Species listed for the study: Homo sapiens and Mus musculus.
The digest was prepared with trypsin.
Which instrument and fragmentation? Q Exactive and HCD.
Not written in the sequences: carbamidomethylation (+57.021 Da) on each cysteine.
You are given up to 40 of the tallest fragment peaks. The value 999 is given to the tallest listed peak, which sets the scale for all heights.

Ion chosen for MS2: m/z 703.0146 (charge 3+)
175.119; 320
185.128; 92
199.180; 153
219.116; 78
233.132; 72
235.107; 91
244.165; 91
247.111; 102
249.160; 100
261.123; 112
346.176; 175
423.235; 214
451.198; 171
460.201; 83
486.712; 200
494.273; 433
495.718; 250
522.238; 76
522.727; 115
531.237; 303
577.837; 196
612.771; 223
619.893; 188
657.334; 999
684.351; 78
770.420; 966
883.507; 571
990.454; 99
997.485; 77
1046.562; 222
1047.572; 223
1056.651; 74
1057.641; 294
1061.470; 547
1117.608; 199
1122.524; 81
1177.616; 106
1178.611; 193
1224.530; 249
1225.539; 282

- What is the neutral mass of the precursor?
  2106.022 Da = 3 × (m/z − 1.00728).

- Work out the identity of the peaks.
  [(175.119, "y1"), (423.235, "y3"), (494.273, "y4"), (657.334, "y5"), (770.420, "y6"), (883.507, "y7"), (1046.562, "y8"), (1117.608, "y9"), (261.123, "b2"), (460.201, "b8 2+"), (495.718, "b9 2+"), (1061.470, "b10"), (531.237, "b10 2+"), (1224.530, "b11"), (612.771, "b11 2+"), (451.198, "b8-H2O 2+"), (486.712, "b9-H2O 2+"), (522.238, "b10-H2O 2+"), (522.727, "b10-NH3 2+"), (233.132, "a2"), (235.107, "internal AY"), (1047.572, "y8 13C"), (1225.539, "b11 13C")]

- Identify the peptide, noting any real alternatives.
  M(ox)LDDRGNTAAYLLYAFTR, probability 0.99

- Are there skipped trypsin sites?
  1, after R5.

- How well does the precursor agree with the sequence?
  The mass error is +0.7 ppm, as the calculated m/z is 703.0141.

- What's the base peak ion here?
  The peak at m/z 657.334 is y5: the last 5 residues (YAFTR), charge 1+.